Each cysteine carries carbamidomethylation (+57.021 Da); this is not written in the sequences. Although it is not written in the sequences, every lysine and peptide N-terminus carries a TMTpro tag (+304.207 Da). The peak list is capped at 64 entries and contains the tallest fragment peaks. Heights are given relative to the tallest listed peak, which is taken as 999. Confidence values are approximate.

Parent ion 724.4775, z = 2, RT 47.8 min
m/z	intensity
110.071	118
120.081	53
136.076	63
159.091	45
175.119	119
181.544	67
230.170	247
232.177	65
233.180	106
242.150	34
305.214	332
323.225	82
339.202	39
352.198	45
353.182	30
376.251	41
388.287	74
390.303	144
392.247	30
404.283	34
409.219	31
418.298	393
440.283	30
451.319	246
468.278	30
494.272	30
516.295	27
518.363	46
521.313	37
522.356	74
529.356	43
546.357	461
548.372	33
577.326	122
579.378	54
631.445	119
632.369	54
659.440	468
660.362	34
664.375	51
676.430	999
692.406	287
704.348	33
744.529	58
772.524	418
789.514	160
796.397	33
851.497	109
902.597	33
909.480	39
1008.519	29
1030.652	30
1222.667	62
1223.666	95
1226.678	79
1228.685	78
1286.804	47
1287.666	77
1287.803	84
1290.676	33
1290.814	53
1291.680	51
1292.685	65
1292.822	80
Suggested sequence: LQIIPGAK [0.99]
Modified residues: only the fixed ones
Molecular formula: C55[13C]14H120N12[15N]4O16
Theoretical neutral mass: 1446.9419 Da
Precursor error: -1.0 ppm
Matched intensity: 57%
Backbone bonds with an ion: 7 of 7
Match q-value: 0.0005
Protein: DmX-like protein 1 (Dmxl1, Q6PNC0)
Position in protein: 47-54
Protein's organism: Mus musculus
Neutral mass: 1446.940 Da
Residues the ladder does not order: none
Assigned peaks:
y4+	676.430
b3+	659.440
b2+	546.357
b4+	772.524
b1+	418.298
tag ion	305.214
y1+	451.319
y5+	789.514
a1+	390.303
a3+	631.445
y2+	522.356
a4+	744.529
y3+	579.378
a2+	518.363
IPGA internal	339.202
QI internal	242.150
y6+	902.597
y7+	1030.652

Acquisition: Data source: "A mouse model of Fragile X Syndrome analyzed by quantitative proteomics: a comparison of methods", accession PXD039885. Organism of origin: Mus musculus. Experimental condition: material: cerebellum; tmt mix: wild type and Fmr1 knockout. Digestion: trypsin. Instrument: Orbitrap Eclipse; fragmentation: HCD.